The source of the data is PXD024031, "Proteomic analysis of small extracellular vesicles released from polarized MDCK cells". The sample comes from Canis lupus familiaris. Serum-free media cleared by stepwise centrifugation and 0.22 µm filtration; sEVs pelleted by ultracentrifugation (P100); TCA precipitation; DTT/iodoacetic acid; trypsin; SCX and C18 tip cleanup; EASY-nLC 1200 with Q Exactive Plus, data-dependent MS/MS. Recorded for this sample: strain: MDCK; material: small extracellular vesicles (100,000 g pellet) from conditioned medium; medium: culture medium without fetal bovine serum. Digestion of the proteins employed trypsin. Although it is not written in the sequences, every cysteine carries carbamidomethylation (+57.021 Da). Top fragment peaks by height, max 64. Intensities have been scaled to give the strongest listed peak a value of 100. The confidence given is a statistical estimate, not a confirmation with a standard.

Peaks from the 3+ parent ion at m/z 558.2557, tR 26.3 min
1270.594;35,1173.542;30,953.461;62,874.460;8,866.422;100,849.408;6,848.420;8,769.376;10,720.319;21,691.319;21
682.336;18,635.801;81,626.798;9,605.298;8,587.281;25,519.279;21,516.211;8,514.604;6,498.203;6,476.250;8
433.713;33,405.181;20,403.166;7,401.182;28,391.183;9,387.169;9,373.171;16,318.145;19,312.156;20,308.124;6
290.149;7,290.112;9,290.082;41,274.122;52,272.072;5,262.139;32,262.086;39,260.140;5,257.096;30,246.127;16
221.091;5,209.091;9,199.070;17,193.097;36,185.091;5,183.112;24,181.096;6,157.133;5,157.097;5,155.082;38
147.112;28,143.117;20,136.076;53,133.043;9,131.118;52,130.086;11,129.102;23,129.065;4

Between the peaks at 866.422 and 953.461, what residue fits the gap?
A residue mass of 87.032, that of serine (S), matches the observed gap of 87.039.

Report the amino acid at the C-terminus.
Lysine, written K.

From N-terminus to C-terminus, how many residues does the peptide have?
A total of 14 residues.

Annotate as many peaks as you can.
y1 +K	147.112
y2 +D	262.139
y3 +E	391.183
y4 +K	519.279
y4++	260.140
y5 +Y	682.336
y6 +S	769.376
y7 +P	866.422
y7++	433.713
y8 +S	953.461
y10 +GY	1173.542
y10++	587.281
y11 +P	1270.594
y11++	635.801
b2 +IC	274.122
b3 +E	403.166
y1-H2O	129.102
y1-NH3	130.086
y3-H2O	373.171
y7-H2O	848.420
y7-NH3	849.408
y11-H2O++	626.798
y12-H2O++	691.319
a2	246.127
int(PG)	155.082
int(SP-CO)	157.097
int(SP)	185.091
int(GY-CO)	193.097
int(GY)	221.091
int(CE-CO)	262.086
int(CE-H2O)	272.072
int(CE)	290.082
int(GYS-H2O)	290.112
int(GYS)	308.124
int(PGY)	318.145
int(PSYK)	476.250
int(PSYKED)	720.319
Imm-C(cam)	133.043
Imm-Y	136.076

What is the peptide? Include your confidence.
ICEPGYSPSYKEDK
Confidence in the match: 99%

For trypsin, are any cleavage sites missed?
n = 1; after K11.